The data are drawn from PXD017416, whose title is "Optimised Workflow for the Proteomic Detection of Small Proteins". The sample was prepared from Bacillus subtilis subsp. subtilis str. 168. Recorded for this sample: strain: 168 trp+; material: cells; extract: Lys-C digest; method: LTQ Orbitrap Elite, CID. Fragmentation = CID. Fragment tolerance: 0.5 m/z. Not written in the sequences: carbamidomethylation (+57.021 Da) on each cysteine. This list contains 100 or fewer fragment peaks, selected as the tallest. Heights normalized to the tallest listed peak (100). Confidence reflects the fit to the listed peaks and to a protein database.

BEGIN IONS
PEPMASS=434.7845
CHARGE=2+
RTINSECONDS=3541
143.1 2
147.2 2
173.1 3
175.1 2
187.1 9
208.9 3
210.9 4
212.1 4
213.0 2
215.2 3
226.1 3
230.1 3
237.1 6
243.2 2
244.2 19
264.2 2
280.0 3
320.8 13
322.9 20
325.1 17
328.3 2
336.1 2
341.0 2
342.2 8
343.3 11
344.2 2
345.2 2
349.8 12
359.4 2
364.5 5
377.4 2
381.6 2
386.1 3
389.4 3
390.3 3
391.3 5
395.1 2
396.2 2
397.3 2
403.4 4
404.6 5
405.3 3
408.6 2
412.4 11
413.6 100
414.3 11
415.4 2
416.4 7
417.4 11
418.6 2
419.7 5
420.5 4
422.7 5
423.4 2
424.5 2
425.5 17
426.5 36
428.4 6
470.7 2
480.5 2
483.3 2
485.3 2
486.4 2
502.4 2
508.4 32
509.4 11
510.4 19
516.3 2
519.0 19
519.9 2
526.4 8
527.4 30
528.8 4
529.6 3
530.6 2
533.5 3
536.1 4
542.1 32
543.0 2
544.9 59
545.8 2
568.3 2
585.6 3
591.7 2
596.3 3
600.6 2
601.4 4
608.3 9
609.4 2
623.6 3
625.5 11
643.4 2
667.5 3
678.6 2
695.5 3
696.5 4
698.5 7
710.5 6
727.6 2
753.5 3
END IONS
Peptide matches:
- (carb)-GLKIAVPK, possible, 60%
- GLK(carb)IAVPK, unlikely, 30%
Source protein: Glutamyl-tRNA(Gln) amidotransferase subunit A (gatA, O06491) | Position in protein: 258-265 | Taxon: Bacillus subtilis | Measured neutral mass: 867.554 Da
What each peak is (top candidate): b5-H2O (508.4), y5 (527.4), y2 (244.2), y5-NH3 (510.4), y3 (343.3), y4 (414.3), b6 (625.5), b6-NH3 (608.3), b5 (526.4), b3 (342.2), y4 iso1 (415.4), y1 (147.2), b6-NH3 iso1 (609.4)